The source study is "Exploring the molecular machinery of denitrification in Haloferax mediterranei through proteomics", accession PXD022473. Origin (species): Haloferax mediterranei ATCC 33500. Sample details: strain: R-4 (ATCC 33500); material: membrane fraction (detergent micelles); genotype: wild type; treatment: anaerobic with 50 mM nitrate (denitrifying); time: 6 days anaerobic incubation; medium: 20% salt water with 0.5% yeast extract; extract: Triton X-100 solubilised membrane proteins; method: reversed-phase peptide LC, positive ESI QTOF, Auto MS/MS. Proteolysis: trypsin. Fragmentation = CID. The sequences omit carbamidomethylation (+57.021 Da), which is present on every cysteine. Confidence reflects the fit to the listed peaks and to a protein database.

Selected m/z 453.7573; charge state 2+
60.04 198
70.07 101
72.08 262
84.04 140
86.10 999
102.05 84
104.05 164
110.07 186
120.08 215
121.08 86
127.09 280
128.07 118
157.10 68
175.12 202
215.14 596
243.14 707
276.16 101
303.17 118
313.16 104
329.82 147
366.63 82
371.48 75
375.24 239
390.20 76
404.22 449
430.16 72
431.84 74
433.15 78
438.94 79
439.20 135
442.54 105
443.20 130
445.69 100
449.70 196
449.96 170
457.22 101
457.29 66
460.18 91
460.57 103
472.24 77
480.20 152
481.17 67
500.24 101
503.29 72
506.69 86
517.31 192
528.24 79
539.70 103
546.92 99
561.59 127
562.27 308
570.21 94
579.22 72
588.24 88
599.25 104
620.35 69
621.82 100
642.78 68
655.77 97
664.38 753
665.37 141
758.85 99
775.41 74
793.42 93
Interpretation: IEFLTGAR
Confidence: 0.99
Modified residues: none
Calculated mass: 905.4971 Da
Bond coverage: 6 of 7
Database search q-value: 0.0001
Organism: Haloferax mediterranei
What each peak is: 84.04 = E-H2O immonium | 86.10 = L/I immonium | 102.05 = E immonium | 120.08 = F immonium | 175.12 = y1 | 215.14 = a2 | 243.14 = b2 | 303.17 = y3 | 390.20 = b3 | 404.22 = y4 | 503.29 = b4 | 517.31 = y5 | 664.38 = y6 | 775.41 = y7-H2O | 793.42 = y7